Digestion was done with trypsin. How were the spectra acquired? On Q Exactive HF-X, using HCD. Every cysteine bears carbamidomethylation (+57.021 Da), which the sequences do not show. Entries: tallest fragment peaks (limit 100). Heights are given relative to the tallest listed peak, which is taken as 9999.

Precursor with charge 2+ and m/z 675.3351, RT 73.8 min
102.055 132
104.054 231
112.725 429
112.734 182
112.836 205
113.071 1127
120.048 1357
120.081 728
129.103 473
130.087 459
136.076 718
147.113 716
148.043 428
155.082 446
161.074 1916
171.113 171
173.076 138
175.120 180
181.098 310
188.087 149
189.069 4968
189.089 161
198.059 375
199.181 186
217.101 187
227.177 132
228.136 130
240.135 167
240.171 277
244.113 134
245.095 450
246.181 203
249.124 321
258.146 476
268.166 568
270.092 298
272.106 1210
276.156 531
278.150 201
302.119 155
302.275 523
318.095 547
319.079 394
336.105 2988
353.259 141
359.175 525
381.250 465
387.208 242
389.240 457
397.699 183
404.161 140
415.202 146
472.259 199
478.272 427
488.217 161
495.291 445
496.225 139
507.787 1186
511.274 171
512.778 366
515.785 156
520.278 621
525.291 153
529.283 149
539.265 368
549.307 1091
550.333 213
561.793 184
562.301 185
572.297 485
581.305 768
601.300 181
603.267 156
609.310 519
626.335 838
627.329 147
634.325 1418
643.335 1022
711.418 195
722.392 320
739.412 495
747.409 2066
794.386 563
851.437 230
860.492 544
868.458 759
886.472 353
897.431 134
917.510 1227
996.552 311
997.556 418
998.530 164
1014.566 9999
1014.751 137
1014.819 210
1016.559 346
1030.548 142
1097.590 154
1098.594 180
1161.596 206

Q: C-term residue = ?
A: Lysine, symbol K.

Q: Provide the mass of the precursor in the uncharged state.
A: Applying (m/z − 1.00728) × 2 yields 1348.656 Da.

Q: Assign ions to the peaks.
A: {"147.113": "y1+ +K", "276.156": "y2+ +E", "389.240": "y3+ +L", "520.278": "y4+ +M", "634.325": "y5+ +N", "747.409": "y6+ +L", "860.492": "y7+ +I", "917.510": "y8+ +G", "1014.566": "y9+ +P", "507.787": "y9++", "1161.596": "y10+ +M[Oxidation]", "581.305": "y10++", "189.069": "b2+ +GM", "336.105": "b3+ +M[Oxidation]", "603.267": "b6+ +PGI", "129.103": "y1-H2O+", "130.087": "y1-NH3+", "258.146": "y2-H2O+", "996.552": "y9-H2O+", "549.307": "y10-CH4SO++", "572.297": "y10-H2O++", "272.106": "b3-CH4SO+", "318.095": "b3-H2O+", "539.265": "b6-CH4SO+", "897.431": "b9-CH4SO+", "161.074": "a2+", "643.335": "p-CH4SO++", "155.082": "internal PG", "171.113": "internal GI", "199.181": "internal IL-CO", "217.101": "internal M[Oxidation]P-CO", "227.177": "internal IL", "228.136": "internal LN", "245.095": "internal M[Oxidation]P", "268.166": "internal PGI", "302.119": "internal M[Oxidation]PG", "359.175": "internal LNM", "381.250": "internal PGIL", "415.202": "internal M[Oxidation]PGI", "472.259": "internal ILNM", "488.217": "internal NMLE", "495.291": "internal PGILN", "626.335": "internal PGILNM", "102.055": "imm(E)", "104.054": "imm(M)"}

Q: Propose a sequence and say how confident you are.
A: GMM[Oxidation]PGILNMLEK
Probability: 99%

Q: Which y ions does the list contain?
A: y1, y2, y3, y4, y5, y6, y7, y8, y9 and y10.

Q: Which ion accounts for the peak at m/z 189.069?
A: The ion b2+ gives the peak at m/z 189.069; it corresponds to the first 2 residues (GM), charge 1+.